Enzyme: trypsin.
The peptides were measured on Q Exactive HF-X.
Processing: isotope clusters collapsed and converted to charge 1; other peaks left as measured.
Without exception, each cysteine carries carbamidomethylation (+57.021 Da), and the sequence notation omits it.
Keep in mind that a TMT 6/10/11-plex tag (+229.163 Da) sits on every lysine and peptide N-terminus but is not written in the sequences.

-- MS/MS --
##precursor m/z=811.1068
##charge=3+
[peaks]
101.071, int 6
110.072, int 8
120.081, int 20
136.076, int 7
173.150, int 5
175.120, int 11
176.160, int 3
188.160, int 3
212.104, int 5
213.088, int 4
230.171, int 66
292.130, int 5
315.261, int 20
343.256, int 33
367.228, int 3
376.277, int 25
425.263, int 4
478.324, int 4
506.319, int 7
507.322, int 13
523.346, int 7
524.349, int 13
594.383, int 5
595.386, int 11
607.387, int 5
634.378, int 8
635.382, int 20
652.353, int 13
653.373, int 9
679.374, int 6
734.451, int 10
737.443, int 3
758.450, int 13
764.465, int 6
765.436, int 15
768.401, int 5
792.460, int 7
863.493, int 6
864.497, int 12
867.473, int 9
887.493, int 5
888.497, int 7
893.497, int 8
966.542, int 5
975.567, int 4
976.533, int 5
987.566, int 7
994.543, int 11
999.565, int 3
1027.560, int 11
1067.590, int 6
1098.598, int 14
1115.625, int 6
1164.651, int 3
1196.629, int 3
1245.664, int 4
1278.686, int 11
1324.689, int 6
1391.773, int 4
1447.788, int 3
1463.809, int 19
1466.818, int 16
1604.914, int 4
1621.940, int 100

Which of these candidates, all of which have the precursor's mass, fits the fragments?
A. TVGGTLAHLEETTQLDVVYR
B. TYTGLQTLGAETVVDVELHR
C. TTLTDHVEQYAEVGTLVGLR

Candidate B: TYTGLQTLGAETVVDVELHR. Ion matches (b and y): 3 for A, 14 for B and 2 for C.

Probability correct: 0.99
Peak assignments:
mz,ion
175.12,y1
425.26,y3
653.37,y5
768.40,y6
867.47,y7
966.54,y8
1067.59,y9
1196.63,y10
1324.69,y12
652.35,b4
765.44,b5
893.50,b6
994.54,b7
1164.65,b9
976.53,b7-18
737.44,a5
101.07,imm. Q
110.07,imm. H
136.08,imm. Y
230.17,cleaved tag